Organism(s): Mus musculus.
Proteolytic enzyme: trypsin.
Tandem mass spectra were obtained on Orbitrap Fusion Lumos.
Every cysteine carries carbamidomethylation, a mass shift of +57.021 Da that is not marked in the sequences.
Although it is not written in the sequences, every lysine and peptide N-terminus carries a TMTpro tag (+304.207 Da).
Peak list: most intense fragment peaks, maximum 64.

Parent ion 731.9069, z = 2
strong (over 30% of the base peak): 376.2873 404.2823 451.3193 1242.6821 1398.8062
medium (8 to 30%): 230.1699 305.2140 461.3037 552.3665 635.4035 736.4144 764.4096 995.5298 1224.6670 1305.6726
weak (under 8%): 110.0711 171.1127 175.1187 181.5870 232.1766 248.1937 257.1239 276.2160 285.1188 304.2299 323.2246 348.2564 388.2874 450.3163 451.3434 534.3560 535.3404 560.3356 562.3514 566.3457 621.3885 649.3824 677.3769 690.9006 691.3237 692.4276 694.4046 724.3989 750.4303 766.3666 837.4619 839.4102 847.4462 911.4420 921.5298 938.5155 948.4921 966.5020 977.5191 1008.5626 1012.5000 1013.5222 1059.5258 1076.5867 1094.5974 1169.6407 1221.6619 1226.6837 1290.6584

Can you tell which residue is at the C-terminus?
Lysine (K)

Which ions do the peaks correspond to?
y1 451.3193
y2 552.3665
y7 1059.5258
b1 404.2823
b2 461.3037
b3 562.3514
b4 649.3824
b5 764.4096
b6 911.4420
b7 1012.5000
y2-NH3 535.3404
y3-CH4SO 635.4035
y4-CH4SO 750.4303
y5-CH4SO 837.4619
y6-CH4SO 938.5155
y7-CH4SO 995.5298
b6-CH4SO 847.4462
b7-CH4SO 948.4921
a1 376.2873
a3 534.3560
a4 621.3885
a5 736.4144
intact tag 305.2140

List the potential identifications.
VGTSDM[Oxidation]TK [99%]